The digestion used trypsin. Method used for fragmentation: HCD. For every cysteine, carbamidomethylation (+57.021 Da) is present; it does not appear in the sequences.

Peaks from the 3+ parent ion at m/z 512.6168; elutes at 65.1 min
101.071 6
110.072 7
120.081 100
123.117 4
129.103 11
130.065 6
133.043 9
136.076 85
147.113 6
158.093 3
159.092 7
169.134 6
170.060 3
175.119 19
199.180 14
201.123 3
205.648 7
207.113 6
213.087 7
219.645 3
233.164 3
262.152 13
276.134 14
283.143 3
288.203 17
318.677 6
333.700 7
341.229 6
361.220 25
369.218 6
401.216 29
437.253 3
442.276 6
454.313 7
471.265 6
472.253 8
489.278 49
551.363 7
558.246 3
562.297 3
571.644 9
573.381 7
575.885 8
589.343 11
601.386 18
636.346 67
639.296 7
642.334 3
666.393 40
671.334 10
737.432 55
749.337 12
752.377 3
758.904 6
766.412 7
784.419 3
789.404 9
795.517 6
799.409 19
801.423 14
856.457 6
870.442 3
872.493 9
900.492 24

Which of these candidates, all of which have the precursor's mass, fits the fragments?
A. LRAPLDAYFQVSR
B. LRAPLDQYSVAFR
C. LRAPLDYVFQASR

Answer: A (LRAPLDAYFQVSR).

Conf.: firm
Fragment annotation: 175.119 is y1, 262.152 is y2, 361.220 is y3, 489.278 is y4, 636.346 is y5, 318.677 is y5(2+), 799.409 is y6, 870.442 is y7, 341.229 is b3, 219.645 is b4(2+), 551.363 is b5, 666.393 is b6, 333.700 is b6(2+), 737.432 is b7, 369.218 is b7(2+), 900.492 is b8, 158.093 is y1-NH3, 471.265 is y4-H2O, 472.253 is y4-NH3, 872.493 is a8, 276.134 is int(FQ), 101.071 is Q immonium, 120.081 is F immonium, 136.076 is Y immonium